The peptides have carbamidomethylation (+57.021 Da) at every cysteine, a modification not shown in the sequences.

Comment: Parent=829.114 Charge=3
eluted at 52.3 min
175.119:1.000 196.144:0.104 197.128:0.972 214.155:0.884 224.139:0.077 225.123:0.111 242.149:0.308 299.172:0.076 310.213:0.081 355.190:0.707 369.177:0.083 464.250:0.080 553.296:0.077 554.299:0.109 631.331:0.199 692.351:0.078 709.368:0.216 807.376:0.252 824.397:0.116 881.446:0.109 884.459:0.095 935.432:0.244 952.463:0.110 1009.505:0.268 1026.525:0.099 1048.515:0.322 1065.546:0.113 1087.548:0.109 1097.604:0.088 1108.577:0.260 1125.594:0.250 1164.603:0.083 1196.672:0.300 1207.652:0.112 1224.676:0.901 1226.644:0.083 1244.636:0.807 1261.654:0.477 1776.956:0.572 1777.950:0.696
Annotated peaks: 175.119: y1; 197.128: internal VP; 1224.676: b11; 214.155: a2; 1244.636: y10-NH3; 355.190: y5^2+; 1777.950: b16 M+1; 1776.956: b16; 1261.654: y10; 1048.515: y8-NH3; 242.149: b2; 1196.672: a11; 1009.505: b9-NH3; 1108.577: b10-NH3; 807.376: y6-NH3; 1125.594: b10; 935.432: y7-NH3; 709.368: y5; 631.331: y10^2+; 824.397: y6; 1065.546: y8; 1207.652: b11-NH3; 225.123: b2-NH3; 952.463: y7; 881.446: b8-NH3; 554.299: b10-H2O^2+; 1026.525: b9; 1097.604: a10; 1164.603: y9; 369.177: b4-NH3; 310.213: internal PVI; 692.351: y5-NH3; 553.296: internal PVIQD; 224.139: b2-H2O; 299.172: b3
ID: QLGSLNREQVVPVIQDTYNRR (prob. 0.40); alternatively QLGSINREQVVPVIQDTYNRR (prob. 0.40); alternatively QLGSLNREQVVPVLQDTYNRR (prob. 0.15)
These differ only by I and L, which have the same mass.
Precursor neutral mass: 2484.320 Da

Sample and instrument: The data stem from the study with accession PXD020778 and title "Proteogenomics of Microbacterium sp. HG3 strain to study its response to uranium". Sample species: Microbacterium sp. Sample details: strain: HG3. Protein digestion was performed with trypsin. For these measurements the instrument was Q Exactive HF.